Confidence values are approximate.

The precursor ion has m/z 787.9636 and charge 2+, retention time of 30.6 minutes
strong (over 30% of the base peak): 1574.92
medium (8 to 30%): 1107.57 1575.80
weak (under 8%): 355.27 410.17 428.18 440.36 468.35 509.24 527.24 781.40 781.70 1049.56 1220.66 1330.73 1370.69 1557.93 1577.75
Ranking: {"KLIIPVETSNSFVK": "weak"}
Neutral mass: 1573.913 Da
Peaks accounted for: {"355.27": "b3", "440.36": "a4", "468.35": "b4", "1107.57": "y10", "1220.66": "y11", "1574.92": "precursor"}

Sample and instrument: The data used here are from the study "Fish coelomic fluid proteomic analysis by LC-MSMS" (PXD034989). Sample conditions: organism: Oncorhynchus mykiss. Protease used: trypsin. The instrument was timsTOF Pro.